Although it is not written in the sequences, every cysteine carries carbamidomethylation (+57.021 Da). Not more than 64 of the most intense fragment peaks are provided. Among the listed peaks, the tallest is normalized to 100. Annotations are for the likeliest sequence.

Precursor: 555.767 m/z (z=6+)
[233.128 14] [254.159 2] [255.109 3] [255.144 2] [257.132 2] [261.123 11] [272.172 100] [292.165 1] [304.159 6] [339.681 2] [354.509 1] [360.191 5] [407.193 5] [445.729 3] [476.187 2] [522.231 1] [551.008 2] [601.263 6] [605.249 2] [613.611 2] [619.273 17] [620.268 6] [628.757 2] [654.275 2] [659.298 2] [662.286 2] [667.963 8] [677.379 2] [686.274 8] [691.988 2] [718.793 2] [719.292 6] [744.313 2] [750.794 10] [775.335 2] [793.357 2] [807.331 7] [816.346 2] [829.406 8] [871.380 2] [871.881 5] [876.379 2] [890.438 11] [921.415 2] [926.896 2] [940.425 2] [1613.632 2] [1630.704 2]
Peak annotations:
233.128 internal PY-CO
254.159 y2-H2O
255.109 b2-NH3
255.144 y2-NH3
261.123 internal PY
272.172 y2
292.165 internal YK
339.681 y5^2
360.191 internal PYV
407.193 internal DYK
445.729 y7^2
605.249 b4
613.611 b15^3
619.273 internal PDYKD
628.757 b10^2
667.963 b16^3
686.274 b11^2
719.292 b5
750.794 b12^2
807.331 b13^2
871.380 b14^2
890.438 y7
Sequence: DRWM[+15.9949]NVGHEDDELKPYVEPLPDYKDPR - highly likely, 85%; else other - less likely, 15%
PTMs: oxidation on M4 | Chemical formula: C147H217N39O48S | Monoisotopic mass: 3328.5459 Da | Protein match: Serine/threonine-protein kinase MARK2 (MARK2, Q7KZI7) | Position in protein: 301-327 | Taxon: Homo sapiens | Observed mass: 3328.558 Da

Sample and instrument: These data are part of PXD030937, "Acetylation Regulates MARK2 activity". The specimen is from Homo sapiens. MARK2-KR immunoprecipitated from transfected 293A cells, SDS-PAGE, band excised, reduced, alkylated, in-gel trypsin digested, C18 desalted; Easy nLC 1200, PepMap C18 25 cm, 60 min gradient, Q Exactive HF DDA top15 HCD; Proteome Discoverer search with phospho and acetyl variable modifications. Sample details: strain: 293A; material: immunopurified MARK2 gel band from transfected cells; genotype: MARK2-K82R (kinase inactive) overexpression. The protease used was trypsin. The fragmentation method was HCD, and the measurements were made on Q Exactive HF.